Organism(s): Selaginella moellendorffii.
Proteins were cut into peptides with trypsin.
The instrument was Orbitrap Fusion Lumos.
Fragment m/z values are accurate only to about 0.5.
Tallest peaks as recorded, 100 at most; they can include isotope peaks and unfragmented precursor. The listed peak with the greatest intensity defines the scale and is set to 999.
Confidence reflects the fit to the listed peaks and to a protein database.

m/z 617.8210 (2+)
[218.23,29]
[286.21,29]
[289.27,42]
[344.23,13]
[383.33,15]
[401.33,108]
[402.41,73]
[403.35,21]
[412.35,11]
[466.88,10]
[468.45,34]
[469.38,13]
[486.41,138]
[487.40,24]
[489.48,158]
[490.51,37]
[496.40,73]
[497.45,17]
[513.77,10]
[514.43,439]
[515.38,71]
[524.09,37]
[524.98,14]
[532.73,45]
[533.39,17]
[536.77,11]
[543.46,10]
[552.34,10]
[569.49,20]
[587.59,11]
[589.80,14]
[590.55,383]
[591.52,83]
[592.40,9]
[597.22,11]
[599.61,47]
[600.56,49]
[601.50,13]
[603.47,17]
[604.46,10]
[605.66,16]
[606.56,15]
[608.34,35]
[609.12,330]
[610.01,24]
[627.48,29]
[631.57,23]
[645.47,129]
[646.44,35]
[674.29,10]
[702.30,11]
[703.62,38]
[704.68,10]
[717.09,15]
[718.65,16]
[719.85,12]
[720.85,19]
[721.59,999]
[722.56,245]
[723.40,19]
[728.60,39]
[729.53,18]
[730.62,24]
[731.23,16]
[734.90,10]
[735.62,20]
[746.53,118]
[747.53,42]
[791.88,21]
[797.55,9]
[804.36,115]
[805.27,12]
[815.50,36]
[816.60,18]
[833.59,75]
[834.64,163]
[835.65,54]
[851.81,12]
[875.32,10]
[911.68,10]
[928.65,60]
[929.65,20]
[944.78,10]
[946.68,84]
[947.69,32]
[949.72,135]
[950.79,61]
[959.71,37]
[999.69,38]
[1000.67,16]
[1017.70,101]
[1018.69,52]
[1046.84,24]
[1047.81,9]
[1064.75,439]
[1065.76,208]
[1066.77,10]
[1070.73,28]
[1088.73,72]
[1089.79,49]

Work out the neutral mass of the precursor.
Evaluating 2 × (m/z − 1.00728) gives 1233.627 Da.

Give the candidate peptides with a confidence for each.
GIDDIMTSLAAK, 99%

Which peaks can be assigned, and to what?
ion	m/z
y_7	721.59
b_5	514.43
y_10	1064.75
y_6	590.55
prec-H2O++	609.12
y_7 isotope	722.56
y_10 isotope	1065.76
y_8	834.64
y_5	489.48
a_5	486.41
y_9	949.72
b_6	645.47
b_7	746.53
b_4	401.33
b_10	1017.70
b_9	946.68
y_6 isotope	591.52
b_8	833.59
b_5-H2O	496.40
y_4	402.41
b_11	1088.73
b_5 isotope	515.38
y_9 isotope	950.79
b_9-H2O	928.65
y_8 isotope	835.65
b_10 isotope	1018.69
b_11 isotope	1089.79
y_3	289.27
b_7 isotope	747.53
b_7-H2O	728.60
b_10-H2O	999.69
y_7-H2O	703.62
y_5 isotope	490.51
b_8-H2O	815.50
b_6 isotope	646.44
b_9 isotope	947.69
b_6-H2O	627.48
y_2	218.23
b_3	286.21
b_11-H2O	1070.73
y_4 isotope	403.35
b_9-H2O isotope	929.65
b_7-H2O isotope	729.53
b_5-H2O isotope	497.45
b_10-H2O isotope	1000.67
y_7-H2O isotope	704.68

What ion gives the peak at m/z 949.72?
m/z 949.72 is identified as y_9, representing the last 9 residues (DIMTSLAAK), charge 1+.

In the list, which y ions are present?
y2, y3, y4, y5, y6, y7, y8, y9 and y10.

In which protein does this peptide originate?
Ferredoxin--NADP reductase, chloroplastic (SELMODRAFT_272335, D8TDR8), residues 339 to 350 (not unique: other genes encoding it, 1).

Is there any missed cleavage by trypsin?
Missed sites: 0.